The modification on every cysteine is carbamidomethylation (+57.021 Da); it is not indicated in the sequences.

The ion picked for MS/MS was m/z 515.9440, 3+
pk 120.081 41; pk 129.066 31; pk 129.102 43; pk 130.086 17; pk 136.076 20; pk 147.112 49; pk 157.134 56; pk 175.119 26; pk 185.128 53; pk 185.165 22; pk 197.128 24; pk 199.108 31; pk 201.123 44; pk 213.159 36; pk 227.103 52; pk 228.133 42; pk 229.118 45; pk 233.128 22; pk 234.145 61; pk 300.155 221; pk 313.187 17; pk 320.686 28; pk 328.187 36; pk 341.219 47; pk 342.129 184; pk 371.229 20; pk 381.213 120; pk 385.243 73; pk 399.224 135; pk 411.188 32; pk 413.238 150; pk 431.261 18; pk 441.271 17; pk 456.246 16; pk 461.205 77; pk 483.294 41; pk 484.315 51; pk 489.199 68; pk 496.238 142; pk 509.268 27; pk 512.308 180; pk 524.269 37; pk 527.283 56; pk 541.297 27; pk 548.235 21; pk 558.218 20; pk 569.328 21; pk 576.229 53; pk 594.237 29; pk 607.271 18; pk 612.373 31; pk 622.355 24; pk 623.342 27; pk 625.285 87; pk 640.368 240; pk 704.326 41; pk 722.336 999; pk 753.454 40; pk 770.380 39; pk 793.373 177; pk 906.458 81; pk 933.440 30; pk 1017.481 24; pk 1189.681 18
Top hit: IADLVQIAPEDFSK
Est. probability: 99%
Could also be: none
Error: +1.0 ppm
Share of listed intensity explained: 85%
Backbone bonds with an ion: 12 of 13
Source protein: DNA-directed RNA polymerase subunit (SMACR_00243, A0A8S9A5P7)
Residues: 7-20
Stretches of unproven order: I1-A2
Peaks accounted for:
722.34  y6
640.37  b6
300.16  b3
342.13  internal PED
512.31  b5
793.37  y7
413.24  b4
496.24  y4
399.22  internal ADLV
381.21  y3
625.29  y5
906.46  y8
385.24  a4
489.20  internal PEDF
234.15  y2
157.13  a2
185.13  b2
576.23  internal PEDFS
227.10  internal PE
484.32  a5
147.11  y1
341.22  internal LVQ
229.12  internal DL
201.12  internal DL-CO
129.10  y1-H2O
228.13  internal VQ
120.08  Imm-F
704.33  y6-H2O
753.45  b7
328.19  internal DLV
213.16  internal LV
199.11  internal PE-CO
612.37  a6
623.34  b6-NH3
622.36  b6-H2O
1017.48  y9-NH3
185.17  internal LV-CO
607.27  y5-H2O
313.19  internal QIA
130.09  y1-NH3
456.25  internal DLVQ

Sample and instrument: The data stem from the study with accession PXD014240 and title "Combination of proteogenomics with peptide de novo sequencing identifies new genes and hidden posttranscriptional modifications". Species: Sordaria macrospora. Conditions of this sample: strain: R19027 (wild type); genotype: wild type; genome: PRJNA391581; material: mycelium; time: 7 days; medium: BMM liquid medium; method: trypsin digestion, pH 8. The peptides come from proteins digested with trypsin.